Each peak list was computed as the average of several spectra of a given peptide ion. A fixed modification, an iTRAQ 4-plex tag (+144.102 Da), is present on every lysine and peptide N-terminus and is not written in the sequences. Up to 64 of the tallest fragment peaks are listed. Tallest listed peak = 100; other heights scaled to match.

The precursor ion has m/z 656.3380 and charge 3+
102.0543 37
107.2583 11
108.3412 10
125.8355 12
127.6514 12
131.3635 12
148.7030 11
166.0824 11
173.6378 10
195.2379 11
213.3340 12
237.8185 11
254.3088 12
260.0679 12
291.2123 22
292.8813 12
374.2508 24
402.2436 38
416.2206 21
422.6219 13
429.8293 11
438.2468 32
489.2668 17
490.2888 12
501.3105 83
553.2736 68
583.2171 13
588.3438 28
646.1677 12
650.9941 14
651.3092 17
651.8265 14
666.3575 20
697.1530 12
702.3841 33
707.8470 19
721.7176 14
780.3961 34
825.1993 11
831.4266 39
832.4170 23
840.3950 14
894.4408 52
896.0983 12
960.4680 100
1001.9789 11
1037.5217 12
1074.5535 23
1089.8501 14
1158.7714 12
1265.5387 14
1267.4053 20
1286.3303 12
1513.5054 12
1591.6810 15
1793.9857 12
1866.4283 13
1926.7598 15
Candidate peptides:
* SGLVSNEELNNLDM(ox)K (confidence 0.99)
Matched intensity: 53%
Backbone bonds with an ion: 12 of 14
Residues the ladder does not order: S1-L3
Ion assignments: Imm-E 102.0543, y(1) 291.2123, a(3) 374.2508, b(3) 402.2436, y(2) 438.2468, b(4) 501.3105, y(3) 553.2736, b(5) 588.3438, y(4) 666.3575, b(6) 702.3841, y(5) 780.3961, b(7) 831.4266, b(7) iso1 832.4170, y(6) 894.4408, b(8) 960.4680

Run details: Sampled organism(s): Plasmodium falciparum. Precursors were fragmented using HCD.